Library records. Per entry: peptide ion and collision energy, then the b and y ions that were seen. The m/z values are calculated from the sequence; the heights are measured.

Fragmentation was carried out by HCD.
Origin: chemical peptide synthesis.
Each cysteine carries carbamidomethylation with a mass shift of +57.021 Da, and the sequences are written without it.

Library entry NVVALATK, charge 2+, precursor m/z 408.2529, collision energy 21
(147.113,1.0) y1
(214.119,33.0) b2
(216.644,0.1) y4 2+
(248.160,3.0) y2
(301.697,2.1) y6 2+
(313.187,5.3) b3
(319.198,4.7) y3
(351.231,1.8) y7 2+
(384.224,0.8) b4
(432.282,4.6) y4
(497.308,0.2) b5
(503.319,24.3) y5
(568.345,0.2) b6
(602.387,100.0) y6
(701.456,1.9) y7

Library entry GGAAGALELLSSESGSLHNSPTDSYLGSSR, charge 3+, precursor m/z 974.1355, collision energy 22
(175.119,2.8) y1
(186.087,8.6) b3
(257.124,10.2) b4
(262.151,2.4) y2
(314.146,6.5) b5
(385.183,27.3) b6
(406.204,5.8) y4
(498.267,24.9) b7
(541.759,3.5) y10 2+
(627.310,20.7) b8
(682.352,3.8) y6
(710.826,4.0) y13 2+
(740.394,24.0) b9
(767.368,2.4) y14 2+
(769.384,6.5) y7
(810.884,8.4) y15 2+
(839.395,12.9) y16 2+
(853.478,34.1) b10
(882.911,12.5) y17 2+
(919.948,6.0) b20 2+
(940.510,12.8) b11
(947.432,21.5) y18 2+
(968.474,69.0) b21 2+
(990.948,44.6) y19 2+
(1027.542,2.6) b12
(1034.464,100.0) y20 2+
(1076.511,4.4) b23 2+
(1082.511,13.1) y10
(1091.006,59.4) y21 2+
(1147.548,45.1) y22 2+
(1156.584,4.7) b13
(1169.543,2.8) y11
(1212.070,66.4) y23 2+
(1243.616,3.0) b14
(1258.101,2.7) b26 2+
(1268.612,49.7) y24 2+
(1283.586,4.5) y12
(1300.638,2.7) b15
(1304.130,10.9) y25 2+
(1332.641,35.1) y26 2+
(1368.160,4.5) y27 2+
(1373.644,2.8) b29 2+

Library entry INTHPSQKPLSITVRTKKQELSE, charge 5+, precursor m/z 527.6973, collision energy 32
(148.060,100.0) y1
(228.134,17.5) b2
(235.092,37.5) y2
(329.182,5.8) b3
(466.241,10.5) b4
(502.270,9.2) b9 2+
(506.288,10.5) b14 3+
(559.812,7.7) y9 2+
(577.000,29.0) y15 3+
(602.328,10.4) b11 2+
(659.870,31.1) y11 2+
(691.395,20.8) y18 3+
(716.412,21.8) y12 2+
(723.746,95.3) y19 3+
(759.928,42.0) y13 2+
(769.432,13.1) y20 3+
(778.384,6.9) b7
(816.470,19.0) y14 2+
(864.996,58.3) y15 2+
(1036.589,5.7) y18 2+

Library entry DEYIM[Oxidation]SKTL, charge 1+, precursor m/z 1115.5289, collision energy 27
(245.077,23.1) b2
(361.245,42.9) y3
(408.140,100.0) b3
(448.277,34.1) y4
(521.224,62.1) b4
(595.312,55.0) y5
(668.260,50.8) b5
(871.459,33.9) y7
(883.387,37.5) b7
(984.434,65.7) b8

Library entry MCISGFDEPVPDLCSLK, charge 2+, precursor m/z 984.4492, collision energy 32
(147.113,3.8) y1
(260.197,2.9) y2
(292.078,91.5) b2
(347.229,8.5) y3
(405.162,18.4) b3
(492.194,7.8) b4
(507.260,17.7) y4
(514.776,0.5) y9 2+
(549.216,2.3) b5
(620.344,26.0) y5
(696.284,2.7) b6
(735.371,3.1) y6
(811.311,2.4) b7
(832.423,100.0) y7
(931.492,4.7) y8
(940.354,1.9) b8
(1028.544,52.2) y9
(1037.407,0.4) b9
(1136.475,1.5) b10
(1157.587,10.3) y10
(1272.614,15.5) y11
(1419.682,5.7) y12
(1461.639,0.3) b13
(1476.704,10.7) y13
(1563.736,17.7) y14
(1676.820,4.2) y15

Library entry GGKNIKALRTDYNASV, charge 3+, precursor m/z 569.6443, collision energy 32
(115.050,0.6) b2
(118.086,37.6) y1
(205.118,54.8) y2
(243.145,8.3) b3
(276.155,1.2) y3
(299.687,0.7) b6 2+
(335.206,0.7) b7 2+
(357.188,13.7) b4
(469.798,1.7) b9 2+
(470.272,15.8) b5
(577.836,19.5) b11 2+
(598.367,2.4) b6
(659.367,29.5) b12 2+
(669.404,2.1) b7
(716.389,100.0) b13 2+
(751.907,71.1) b14 2+
(782.488,1.0) b8
(795.423,25.0) b15 2+
(938.589,0.9) b9
(1154.664,0.9) b11
(1317.727,0.6) b12

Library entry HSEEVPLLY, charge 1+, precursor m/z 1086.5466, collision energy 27
(225.098,9.3) b2
(295.165,2.3) y2
(354.141,4.6) b3
(408.249,0.3) y3
(483.183,29.9) b4
(505.302,15.0) y4
(582.252,100.0) b5
(604.370,2.6) y5
(679.305,3.3) b6
(733.413,0.3) y6
(792.389,13.6) b7
(862.456,0.5) y7
(905.473,25.9) b8
(949.488,0.4) y8